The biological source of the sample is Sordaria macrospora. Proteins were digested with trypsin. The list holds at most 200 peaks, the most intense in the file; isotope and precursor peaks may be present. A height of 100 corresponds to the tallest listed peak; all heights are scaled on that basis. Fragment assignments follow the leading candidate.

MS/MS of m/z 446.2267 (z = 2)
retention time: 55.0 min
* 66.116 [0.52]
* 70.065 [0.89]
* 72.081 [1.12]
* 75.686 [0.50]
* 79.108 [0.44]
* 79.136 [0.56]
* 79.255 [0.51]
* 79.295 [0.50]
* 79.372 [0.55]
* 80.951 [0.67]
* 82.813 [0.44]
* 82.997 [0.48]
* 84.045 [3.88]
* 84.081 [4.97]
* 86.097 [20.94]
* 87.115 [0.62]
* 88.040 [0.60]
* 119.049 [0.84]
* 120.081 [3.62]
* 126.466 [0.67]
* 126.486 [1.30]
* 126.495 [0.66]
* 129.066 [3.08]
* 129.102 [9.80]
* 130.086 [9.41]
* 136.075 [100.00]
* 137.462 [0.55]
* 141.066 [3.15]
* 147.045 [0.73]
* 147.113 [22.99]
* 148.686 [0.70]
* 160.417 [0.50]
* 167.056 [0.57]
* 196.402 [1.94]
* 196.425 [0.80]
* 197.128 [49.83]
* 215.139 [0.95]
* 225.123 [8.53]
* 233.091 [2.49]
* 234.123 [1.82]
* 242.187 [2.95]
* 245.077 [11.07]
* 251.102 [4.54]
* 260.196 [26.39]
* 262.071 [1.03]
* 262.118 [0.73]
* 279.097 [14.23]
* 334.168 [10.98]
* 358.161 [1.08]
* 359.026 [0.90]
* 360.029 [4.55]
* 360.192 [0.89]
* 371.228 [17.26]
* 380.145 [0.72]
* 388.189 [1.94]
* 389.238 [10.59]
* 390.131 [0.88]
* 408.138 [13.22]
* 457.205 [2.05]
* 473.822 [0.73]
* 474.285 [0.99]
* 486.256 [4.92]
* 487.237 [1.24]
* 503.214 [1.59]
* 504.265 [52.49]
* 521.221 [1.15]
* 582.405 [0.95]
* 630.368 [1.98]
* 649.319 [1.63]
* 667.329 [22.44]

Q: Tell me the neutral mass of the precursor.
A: 890.439 Da, i.e. (m/z − 1.00728) × 2.

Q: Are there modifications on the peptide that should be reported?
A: Yes, the peptide bears cyclisation to pyroglutamate on the N-terminus.

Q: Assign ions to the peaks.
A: 147.113 (y1), 260.196 (y2), 389.238 (y3), 504.265 (y4), 667.329 (y5), 334.168 (y5^2), 225.123 (b2), 388.189 (b3), 503.214 (b4), 129.102 (y1-H2O), 130.086 (y1-NH3), 242.187 (y2-H2O), 371.228 (y3-H2O), 486.256 (y4-H2O), 487.237 (y4-NH3), 649.319 (y5-H2O), 84.045 (a1), 197.128 (a2), 360.192 (a3), 245.077 (int. DE), 251.102 (int. YD-CO), 279.097 (int. YD), 358.161 (int. DEL), 390.131 (int. YDE-H2O), 408.138 (int. YDE), 521.221 (int. LYDE), 84.081 (immonium K-NH3), 86.097 (immonium L/I), 88.040 (immonium D), 136.075 (immonium Y)

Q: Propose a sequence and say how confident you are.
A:
* (pyro)-QLYDELK (99%)

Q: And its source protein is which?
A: Farnesyl diphosphate synthase (SMACR_03244, A0A8S9A2J7), residues 295 to 301.

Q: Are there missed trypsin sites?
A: None.

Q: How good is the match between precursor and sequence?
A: Theoretical m/z 446.2266; mass error +0.3 ppm.